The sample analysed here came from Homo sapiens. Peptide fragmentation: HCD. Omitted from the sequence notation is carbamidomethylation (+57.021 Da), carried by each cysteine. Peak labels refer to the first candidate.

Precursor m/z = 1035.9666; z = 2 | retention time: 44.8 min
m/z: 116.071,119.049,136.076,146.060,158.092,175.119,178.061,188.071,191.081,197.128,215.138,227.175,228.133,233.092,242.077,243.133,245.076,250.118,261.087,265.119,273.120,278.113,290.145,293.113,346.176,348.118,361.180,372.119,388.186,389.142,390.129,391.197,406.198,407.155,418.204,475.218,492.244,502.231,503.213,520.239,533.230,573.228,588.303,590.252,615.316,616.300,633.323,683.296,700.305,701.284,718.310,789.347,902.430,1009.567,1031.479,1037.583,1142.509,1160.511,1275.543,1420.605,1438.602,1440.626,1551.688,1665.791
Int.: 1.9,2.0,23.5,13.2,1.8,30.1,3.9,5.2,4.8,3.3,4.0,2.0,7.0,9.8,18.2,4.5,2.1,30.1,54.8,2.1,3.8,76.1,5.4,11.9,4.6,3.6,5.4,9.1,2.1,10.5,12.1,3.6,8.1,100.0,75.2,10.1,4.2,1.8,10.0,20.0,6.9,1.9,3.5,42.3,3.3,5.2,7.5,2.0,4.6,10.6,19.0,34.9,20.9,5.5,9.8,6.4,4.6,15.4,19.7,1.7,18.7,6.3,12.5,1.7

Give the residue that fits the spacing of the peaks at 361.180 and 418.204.
The two peaks differ by 57.024; this matches glycine (G), residue mass 57.021.

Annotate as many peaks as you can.
175.119 -> y1, 290.145 -> y2, 361.180 -> y3, 418.204 -> y4, 533.230 -> y5, 590.252 -> y6, 718.310 -> y7, 789.347 -> y8, 902.430 -> y9, 1031.479 -> y10, 1160.511 -> y11, 1275.543 -> y12, 1438.602 -> y13, 1551.688 -> y14, 278.113 -> b2, 407.155 -> b3, 520.239 -> b4, 633.323 -> b5, 158.092 -> y1-NH3, 273.120 -> y2-NH3, 573.228 -> y6-NH3, 700.305 -> y7-H2O, 701.284 -> y7-NH3, 1142.509 -> y11-H2O, 1420.605 -> y13-H2O, 261.087 -> b2-NH3, 389.142 -> b3-H2O, 390.129 -> b3-NH3, 502.231 -> b4-H2O, 503.213 -> b4-NH3, 615.316 -> b5-H2O, 616.300 -> b5-NH3, 250.118 -> a2, 492.244 -> a4, 215.138 -> int(EI-CO), 227.175 -> int(IL), 243.133 -> int(EI), 245.076 -> int(DE), 265.119 -> int(YE-CO), 293.113 -> int(YE), 388.186 -> int(YEI-H2O), 406.198 -> int(YEI), 136.076 -> imm(Y)

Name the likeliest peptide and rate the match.
#1 NYEILYDEELAQGDGADR [secure]

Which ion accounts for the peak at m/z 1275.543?
m/z 1275.543: y12, the last 12 residues (DEELAQGDGADR), charge 1+.

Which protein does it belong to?
Polyglutamylase complex subunit TTLL1 (TTLL1, O95922), residues 377 to 394.